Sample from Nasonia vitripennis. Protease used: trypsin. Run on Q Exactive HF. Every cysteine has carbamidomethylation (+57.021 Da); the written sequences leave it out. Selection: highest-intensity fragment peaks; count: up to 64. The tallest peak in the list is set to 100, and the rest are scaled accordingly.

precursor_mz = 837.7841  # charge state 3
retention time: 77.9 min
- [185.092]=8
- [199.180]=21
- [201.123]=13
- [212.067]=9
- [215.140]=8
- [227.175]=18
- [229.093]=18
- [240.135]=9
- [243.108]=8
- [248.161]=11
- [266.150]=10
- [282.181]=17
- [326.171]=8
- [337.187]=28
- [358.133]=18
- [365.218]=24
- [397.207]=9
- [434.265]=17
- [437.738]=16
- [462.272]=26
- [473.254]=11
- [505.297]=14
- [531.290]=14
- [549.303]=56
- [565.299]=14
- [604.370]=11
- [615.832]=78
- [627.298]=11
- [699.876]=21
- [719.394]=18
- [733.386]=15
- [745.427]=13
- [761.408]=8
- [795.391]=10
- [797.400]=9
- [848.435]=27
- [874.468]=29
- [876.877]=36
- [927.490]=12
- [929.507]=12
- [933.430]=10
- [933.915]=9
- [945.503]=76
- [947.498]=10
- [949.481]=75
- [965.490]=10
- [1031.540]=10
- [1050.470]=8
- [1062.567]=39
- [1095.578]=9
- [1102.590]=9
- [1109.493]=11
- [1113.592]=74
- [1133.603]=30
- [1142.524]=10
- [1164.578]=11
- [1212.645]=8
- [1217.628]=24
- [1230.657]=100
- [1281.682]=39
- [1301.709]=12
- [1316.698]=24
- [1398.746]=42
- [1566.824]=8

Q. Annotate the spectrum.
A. 248.161 = y2 +TK; 434.265 = y4 +SV; 505.297 = y5 +A; 604.370 = y6 +V; 719.394 = y7 +D; 848.435 = y8 +E; 949.481 = y9 +T; 1062.567 = y10 +I; 1133.603 = y11 +A; 1230.657 = y12 +P; 615.832 = y12²⁺; 1398.746 = y14 +PA; 699.876 = y14²⁺; 1566.824 = y16 +PA; 1212.645 = y25²⁺; 185.092 = b2 +SP; 549.303 = b6; 745.427 = b8 +PV; 874.468 = b9 +E; 945.503 = b10 +A; 1113.592 = b12 +PA; 1281.682 = b14 +PA; 531.290 = b6-H2O; 927.490 = b10-H2O; 1095.578 = b12-H2O; 201.123 = int. VT; 215.140 = int. IT; 240.135 = int. APA; 266.150 = int. PPA; 282.181 = int. PAI; 326.171 = int. PVE; 337.187 = int. APAP; 365.218 = int. PPAV; 397.207 = int. PVEA; 462.272 = int. PPPAV; 565.299 = int. PVEAPA; 627.298 = int. PAITED

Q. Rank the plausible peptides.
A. SPPPAVPVEAPAPAPAITEDVASVTK
ID confidence: near certain, 99%
Competing matches: nothing close

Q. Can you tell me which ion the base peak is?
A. The peak at m/z 1230.657 is the ion y12, which here means the last 12 residues (PAITEDVASVTK), charge 1+.